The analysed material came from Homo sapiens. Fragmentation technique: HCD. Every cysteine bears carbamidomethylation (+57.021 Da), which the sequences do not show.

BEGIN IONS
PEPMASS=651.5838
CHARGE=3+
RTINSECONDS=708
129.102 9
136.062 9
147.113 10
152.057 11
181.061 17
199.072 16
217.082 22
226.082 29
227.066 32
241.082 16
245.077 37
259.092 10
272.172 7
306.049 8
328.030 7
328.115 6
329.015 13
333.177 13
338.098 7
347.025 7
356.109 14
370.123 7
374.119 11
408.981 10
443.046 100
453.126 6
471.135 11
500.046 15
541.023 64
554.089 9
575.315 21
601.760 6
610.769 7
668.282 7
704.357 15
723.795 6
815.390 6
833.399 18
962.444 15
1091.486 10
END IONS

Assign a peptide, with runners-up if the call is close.
EDEDEDEEEEEGGKGEK [high, 99%]

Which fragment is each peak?
mz,ion
129.102,y1-H2O
147.113,y1
217.082,a2
227.066,b2-H2O
241.082,internal-EE-H2O
245.077,b2
259.092,internal-EE
333.177,y3
356.109,b3-H2O
374.119,b3
471.135,b4-H2O
575.315,y6
601.760,y11-H2O++
610.769,y11++
668.282,y12++
704.357,y7
723.795,y13-H2O++
815.390,y8-H2O
833.399,y8
962.444,y9
1091.486,y10

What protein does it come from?
Acidic leucine-rich nuclear phosphoprotein 32 family member B (ANP32B, Q92688), residues 223 to 239.